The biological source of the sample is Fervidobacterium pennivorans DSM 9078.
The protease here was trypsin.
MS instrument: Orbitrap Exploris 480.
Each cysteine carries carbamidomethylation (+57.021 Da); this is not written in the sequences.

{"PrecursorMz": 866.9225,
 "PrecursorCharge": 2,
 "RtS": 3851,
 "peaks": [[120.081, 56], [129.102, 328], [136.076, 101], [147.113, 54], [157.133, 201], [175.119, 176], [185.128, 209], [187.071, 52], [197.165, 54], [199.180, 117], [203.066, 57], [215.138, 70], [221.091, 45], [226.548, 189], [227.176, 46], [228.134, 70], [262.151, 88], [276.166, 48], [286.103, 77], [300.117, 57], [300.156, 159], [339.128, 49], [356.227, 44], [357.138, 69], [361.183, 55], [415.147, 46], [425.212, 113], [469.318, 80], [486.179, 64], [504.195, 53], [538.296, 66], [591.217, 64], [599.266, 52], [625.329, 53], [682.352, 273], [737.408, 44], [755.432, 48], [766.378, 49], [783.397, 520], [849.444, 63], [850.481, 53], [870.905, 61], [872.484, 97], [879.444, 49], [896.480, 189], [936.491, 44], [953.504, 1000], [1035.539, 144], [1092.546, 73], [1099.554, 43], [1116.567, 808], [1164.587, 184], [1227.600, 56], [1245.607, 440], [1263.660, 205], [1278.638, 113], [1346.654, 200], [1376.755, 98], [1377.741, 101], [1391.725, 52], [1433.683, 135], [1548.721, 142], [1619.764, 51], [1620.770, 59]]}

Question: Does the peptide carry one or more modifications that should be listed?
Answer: Reportable modification: yes; deamidation on N3.

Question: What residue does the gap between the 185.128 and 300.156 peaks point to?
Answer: Observed 115.028, residue mass 115.027, matched to asparagine (N) with deamidation.

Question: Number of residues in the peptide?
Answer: The peptide is 16 residues long.

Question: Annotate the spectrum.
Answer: y1 +R 175.119 | y2 +S 262.151 | y3 +Y 425.212 | y4 +L 538.296 | y5 +S 625.329 | y6 +G 682.352 | y7 +T 783.397 | y8 +L 896.480 | y9 +G 953.504 | y10 +Y 1116.567 | y11 +E 1245.607 | y12 +T 1346.654 | y13 +S 1433.683 | y14 +N[Deamidated] 1548.721 | y15 +A 1619.764 | b2 +IA 185.128 | b3 +N[Deamidated] 300.156 | y7-NH3 766.378 | y8-NH3 879.444 | y11-H2O 1227.600 | b6-H2O 599.266 | a2 157.133 | internal-AN[Deamidated] 187.071 | internal-N[Deamidated]S 203.066 | internal-LT 215.138 | internal-YG 221.091 | immonium Y 136.076 | y15 M+1 1620.770

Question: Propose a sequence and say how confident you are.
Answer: IAN[Deamidated]STEYGLTGSLYSR 0.99

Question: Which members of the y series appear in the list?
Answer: y1, y2, y3, y4, y5, y6, y7, y8, y9, y10, y11, y12, y13, y14 and y15.

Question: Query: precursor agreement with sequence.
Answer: Error -0.6 ppm vs. calculated m/z 866.9230.

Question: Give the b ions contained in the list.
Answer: b2 and b3.

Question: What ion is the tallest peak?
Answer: The signal at m/z 953.504 is annotated y9: the last 9 residues (GLTGSLYSR), charge 1+.